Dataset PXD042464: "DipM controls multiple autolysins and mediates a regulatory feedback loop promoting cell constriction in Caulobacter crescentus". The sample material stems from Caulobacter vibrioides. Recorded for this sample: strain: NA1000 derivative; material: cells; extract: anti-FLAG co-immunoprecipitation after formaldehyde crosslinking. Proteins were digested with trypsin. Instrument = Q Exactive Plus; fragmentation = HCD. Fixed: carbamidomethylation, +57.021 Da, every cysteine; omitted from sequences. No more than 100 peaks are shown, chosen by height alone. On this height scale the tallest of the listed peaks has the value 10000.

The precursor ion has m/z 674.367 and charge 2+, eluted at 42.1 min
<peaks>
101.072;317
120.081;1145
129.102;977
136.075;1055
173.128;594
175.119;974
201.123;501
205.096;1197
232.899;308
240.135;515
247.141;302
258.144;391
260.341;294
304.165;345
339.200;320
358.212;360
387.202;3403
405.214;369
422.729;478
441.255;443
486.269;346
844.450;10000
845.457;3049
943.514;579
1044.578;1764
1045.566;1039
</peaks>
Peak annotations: y1 +R 175.119; y8 844.450; y8^2+ 422.729; y9 +V 943.514; y10 +T 1044.578; b2 +FG 205.096; b3 +V 304.165; b4 +T 405.214; b4-18 387.202; b5-18 486.269; internal VT-28 173.128; internal VT 201.123; internal GVT-18 240.135; internal GVT 258.144; F immonium 120.081; y8 iso1 845.457
Candidate: FGVTVPASELATR
Estimated probability: 0.90
Other possibilities: none close
Elemental formula: C60H98N16O19; Explained intensity: 83%; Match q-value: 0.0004; From protein: Trigger factor (tig, B8GX17)